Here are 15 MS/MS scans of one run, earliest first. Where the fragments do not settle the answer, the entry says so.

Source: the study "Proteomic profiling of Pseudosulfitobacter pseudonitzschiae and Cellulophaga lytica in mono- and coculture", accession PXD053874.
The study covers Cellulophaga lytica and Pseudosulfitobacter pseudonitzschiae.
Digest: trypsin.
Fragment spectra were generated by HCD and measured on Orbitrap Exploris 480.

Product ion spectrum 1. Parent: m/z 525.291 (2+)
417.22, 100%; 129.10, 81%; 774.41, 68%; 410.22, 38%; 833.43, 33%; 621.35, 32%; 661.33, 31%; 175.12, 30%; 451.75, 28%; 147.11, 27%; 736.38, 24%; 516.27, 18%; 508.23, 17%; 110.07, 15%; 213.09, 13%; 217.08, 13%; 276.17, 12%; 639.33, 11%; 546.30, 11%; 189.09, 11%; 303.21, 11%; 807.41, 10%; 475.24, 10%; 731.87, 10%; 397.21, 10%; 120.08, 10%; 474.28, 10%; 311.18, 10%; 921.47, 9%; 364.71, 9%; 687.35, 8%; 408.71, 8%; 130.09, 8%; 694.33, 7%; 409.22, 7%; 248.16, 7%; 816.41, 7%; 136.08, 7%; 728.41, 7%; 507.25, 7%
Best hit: FKIDNEKR
Est. probability: 95%
Competing matches: none
Explained peaks:
mz,ion
175.12,y1
303.21,y2
546.30,y4
661.33,y5
774.41,y6
451.75,y7^2+
276.17,b2
120.08,imm(F)

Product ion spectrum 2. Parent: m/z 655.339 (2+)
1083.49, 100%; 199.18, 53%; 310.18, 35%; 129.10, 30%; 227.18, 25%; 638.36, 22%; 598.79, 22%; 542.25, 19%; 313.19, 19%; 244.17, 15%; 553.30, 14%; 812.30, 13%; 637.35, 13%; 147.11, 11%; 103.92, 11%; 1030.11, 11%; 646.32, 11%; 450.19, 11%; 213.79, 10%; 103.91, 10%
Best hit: IISANEEKDYK
Est. probability: 90%
Competing matches: none
Explained peaks:
mz,ion
147.11,y1
310.18,y2
553.30,y4
1083.49,y9
542.25,y9^2+
598.79,y10^2+
227.18,b2
129.10,y1-18
199.18,a2

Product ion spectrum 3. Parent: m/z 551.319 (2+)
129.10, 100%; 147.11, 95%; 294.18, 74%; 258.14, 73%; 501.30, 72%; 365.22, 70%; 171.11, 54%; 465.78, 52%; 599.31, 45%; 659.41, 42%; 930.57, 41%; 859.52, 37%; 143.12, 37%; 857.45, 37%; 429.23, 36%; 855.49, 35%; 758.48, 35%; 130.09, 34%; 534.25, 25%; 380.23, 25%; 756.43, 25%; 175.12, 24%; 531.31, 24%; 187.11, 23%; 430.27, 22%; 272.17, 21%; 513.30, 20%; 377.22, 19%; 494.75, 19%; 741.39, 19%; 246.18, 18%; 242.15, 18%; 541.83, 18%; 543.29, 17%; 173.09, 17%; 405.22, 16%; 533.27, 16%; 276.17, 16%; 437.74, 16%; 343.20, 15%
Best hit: unidentified

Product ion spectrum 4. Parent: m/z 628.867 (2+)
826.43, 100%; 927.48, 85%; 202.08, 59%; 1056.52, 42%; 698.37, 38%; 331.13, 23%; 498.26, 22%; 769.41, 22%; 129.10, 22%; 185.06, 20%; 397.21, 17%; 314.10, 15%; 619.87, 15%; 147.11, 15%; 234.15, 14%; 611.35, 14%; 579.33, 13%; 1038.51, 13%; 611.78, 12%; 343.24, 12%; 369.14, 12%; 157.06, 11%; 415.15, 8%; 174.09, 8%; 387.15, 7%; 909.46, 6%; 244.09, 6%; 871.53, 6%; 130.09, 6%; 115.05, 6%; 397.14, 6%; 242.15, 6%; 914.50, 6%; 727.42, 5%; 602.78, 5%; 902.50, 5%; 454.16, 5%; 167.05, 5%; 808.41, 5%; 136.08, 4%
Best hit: VAALKQEQELK
Est. probability: 75%
Competing matches: anything else (25%)
Explained peaks:
mz,ion
147.11,y1
902.50,y7
579.33,y10^2+
242.15,b3
129.10,y1-18
130.09,y1-17
619.87,precursor-18^2+
Apparently also in the isolation window: SNETGASLTYSK, 2+, precursor 629.30. Ions: b2 202.08, y2 234.15, b3 331.13, y3 397.21, y4 498.26, y6 698.37, y7 769.41, y8 826.43, y9 927.48, y10 1056.52

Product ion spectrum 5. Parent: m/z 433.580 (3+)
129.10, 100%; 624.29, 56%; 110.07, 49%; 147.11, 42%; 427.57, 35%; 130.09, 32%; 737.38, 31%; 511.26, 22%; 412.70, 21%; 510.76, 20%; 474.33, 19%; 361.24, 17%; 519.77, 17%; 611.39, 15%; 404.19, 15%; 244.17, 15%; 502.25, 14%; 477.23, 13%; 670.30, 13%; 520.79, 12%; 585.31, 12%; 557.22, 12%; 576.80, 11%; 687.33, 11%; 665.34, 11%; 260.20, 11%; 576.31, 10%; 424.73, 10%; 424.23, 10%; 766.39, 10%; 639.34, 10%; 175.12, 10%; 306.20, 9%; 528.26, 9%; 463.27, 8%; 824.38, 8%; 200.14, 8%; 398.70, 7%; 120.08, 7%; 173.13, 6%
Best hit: no peptide assigned

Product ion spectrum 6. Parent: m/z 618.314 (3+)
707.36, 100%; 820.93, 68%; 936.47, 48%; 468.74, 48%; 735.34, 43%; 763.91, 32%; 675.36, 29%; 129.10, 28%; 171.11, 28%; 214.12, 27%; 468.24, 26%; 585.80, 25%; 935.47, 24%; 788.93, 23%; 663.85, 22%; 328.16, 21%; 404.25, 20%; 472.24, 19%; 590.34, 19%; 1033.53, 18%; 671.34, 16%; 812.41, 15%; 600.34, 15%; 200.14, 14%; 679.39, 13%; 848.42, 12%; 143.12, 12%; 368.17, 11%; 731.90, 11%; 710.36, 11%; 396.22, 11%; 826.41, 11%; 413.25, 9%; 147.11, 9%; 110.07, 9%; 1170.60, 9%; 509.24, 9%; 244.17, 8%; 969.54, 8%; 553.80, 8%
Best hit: no confident match

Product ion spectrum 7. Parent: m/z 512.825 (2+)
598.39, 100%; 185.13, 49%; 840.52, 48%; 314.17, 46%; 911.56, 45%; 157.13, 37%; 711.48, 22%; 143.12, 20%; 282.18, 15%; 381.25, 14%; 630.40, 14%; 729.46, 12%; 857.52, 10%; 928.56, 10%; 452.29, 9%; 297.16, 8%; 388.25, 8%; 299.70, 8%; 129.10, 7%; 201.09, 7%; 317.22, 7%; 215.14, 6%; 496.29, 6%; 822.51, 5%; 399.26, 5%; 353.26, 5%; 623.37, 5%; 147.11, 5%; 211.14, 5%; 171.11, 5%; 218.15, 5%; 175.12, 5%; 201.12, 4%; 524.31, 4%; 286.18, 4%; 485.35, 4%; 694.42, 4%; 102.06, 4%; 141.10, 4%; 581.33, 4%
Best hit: ALLPALEVAK
Est. probability: 65%
Competing matches: anything else (35%)
Explained peaks:
mz,ion
147.11,y1
218.15,y2
317.22,y3
840.52,y8
185.13,b2
129.10,y1-18
201.12,y2-17
822.51,y8-18
157.13,a2
282.18,internal-LPA
314.17,internal-ALE
581.33,internal-PALEVA
102.06,imm(E)

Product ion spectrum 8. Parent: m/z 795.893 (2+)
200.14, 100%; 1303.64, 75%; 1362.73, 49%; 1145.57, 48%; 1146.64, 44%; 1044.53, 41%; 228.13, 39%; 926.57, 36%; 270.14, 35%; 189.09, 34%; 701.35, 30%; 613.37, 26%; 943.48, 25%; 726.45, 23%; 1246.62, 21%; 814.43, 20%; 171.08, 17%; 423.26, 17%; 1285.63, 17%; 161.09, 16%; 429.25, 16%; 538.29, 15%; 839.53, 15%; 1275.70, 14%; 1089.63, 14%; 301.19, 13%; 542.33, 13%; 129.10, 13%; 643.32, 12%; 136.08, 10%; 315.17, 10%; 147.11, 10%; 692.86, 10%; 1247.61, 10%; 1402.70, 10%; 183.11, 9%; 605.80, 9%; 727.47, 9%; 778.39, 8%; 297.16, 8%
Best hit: unassigned
Seems to contain ions of: NISEGYSLLAIQGPK, 2+, precursor 795.43. Ions: y1 147.11, b2 228.13, y3 301.19, b3 315.17, y4 429.25, y5 542.33, y6 613.37, y7 726.45, y8 839.53, y9 926.57, y10 1089.63, y12 1275.70, y13 1362.73

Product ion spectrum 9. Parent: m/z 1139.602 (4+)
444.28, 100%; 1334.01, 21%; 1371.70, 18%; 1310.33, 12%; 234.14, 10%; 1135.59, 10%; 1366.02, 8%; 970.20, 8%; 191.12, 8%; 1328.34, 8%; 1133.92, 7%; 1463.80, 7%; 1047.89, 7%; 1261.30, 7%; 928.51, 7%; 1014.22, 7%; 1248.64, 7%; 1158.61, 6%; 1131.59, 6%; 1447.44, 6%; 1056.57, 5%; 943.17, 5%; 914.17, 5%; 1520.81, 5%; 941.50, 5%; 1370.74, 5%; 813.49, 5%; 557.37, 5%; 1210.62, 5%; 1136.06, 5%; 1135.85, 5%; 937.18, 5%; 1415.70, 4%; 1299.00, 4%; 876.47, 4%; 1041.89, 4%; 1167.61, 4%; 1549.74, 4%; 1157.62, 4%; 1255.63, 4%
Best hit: no reliable match

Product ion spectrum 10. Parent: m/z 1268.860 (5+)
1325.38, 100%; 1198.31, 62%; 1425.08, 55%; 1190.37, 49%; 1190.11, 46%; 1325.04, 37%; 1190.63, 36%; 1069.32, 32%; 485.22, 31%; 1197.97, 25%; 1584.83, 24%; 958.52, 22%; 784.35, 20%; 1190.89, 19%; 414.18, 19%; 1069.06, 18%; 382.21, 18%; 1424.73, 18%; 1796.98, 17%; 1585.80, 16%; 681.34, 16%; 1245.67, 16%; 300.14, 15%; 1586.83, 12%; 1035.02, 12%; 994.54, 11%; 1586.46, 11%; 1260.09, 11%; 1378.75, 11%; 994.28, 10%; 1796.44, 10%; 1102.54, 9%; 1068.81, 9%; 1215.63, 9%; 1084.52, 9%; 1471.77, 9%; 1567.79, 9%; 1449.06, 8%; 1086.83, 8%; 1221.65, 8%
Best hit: unidentified

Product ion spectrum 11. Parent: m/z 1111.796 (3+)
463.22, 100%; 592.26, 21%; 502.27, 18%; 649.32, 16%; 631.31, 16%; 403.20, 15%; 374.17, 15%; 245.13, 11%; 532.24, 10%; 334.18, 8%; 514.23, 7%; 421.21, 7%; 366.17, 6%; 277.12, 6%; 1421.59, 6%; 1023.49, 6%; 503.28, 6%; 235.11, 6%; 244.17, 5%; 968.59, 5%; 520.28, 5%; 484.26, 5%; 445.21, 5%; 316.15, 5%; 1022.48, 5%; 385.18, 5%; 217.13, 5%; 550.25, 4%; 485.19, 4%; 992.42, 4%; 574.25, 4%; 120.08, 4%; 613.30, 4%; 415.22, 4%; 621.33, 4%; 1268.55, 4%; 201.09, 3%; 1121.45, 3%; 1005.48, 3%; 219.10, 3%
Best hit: no confident match

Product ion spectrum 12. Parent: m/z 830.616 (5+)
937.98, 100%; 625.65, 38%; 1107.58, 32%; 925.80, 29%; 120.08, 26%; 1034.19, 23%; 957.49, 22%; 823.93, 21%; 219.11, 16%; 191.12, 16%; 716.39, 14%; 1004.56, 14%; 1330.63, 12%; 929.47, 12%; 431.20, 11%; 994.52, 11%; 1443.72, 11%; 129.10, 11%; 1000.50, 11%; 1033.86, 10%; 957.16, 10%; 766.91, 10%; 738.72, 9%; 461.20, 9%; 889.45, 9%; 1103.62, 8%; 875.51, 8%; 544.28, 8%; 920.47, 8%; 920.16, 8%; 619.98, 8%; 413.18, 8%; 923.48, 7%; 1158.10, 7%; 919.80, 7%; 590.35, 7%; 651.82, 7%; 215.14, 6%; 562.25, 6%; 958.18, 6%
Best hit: no reliable match

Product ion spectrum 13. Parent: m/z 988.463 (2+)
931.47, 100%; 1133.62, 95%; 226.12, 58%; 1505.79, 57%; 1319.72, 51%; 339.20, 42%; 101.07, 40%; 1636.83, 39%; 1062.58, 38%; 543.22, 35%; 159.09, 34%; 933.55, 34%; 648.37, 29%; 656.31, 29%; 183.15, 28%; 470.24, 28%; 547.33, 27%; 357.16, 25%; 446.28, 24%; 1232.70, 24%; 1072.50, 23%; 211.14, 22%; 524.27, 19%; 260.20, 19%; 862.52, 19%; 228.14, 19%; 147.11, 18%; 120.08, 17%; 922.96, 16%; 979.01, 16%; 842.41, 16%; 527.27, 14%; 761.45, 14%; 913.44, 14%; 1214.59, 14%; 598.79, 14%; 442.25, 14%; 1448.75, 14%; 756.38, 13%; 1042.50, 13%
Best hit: unidentified
Seems to contain ions of: LPQMGESVAEATLTTWLK, 2+, precursor 988.02. Ions: y1 147.11, b2 211.14, y2 260.20, b3 339.20, y3 446.28, b4 470.24, b5 527.27, y4 547.33, y5 648.37, y6 761.45, b8 842.41, b9 913.44, y9 1062.58, y10 1133.62, y12 1319.72, y14 1505.79, y15 1636.83

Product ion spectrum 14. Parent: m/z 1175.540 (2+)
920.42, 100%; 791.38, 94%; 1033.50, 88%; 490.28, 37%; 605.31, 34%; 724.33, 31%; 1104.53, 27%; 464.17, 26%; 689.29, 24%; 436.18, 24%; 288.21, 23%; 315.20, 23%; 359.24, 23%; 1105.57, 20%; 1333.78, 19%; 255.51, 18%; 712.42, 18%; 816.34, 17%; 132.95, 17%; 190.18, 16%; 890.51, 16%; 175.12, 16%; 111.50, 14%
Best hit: no peptide assigned

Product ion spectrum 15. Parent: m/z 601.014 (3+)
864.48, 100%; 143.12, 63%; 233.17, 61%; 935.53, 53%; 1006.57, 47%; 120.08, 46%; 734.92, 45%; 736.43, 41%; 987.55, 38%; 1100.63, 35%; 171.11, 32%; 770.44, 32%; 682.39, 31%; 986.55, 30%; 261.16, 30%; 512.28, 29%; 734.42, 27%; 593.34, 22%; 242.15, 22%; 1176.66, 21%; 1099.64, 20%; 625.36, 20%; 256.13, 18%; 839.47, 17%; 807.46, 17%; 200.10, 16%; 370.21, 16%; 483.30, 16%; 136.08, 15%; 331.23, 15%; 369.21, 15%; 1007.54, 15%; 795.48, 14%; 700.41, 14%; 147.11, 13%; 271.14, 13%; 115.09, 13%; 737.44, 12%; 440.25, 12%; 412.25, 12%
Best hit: not identified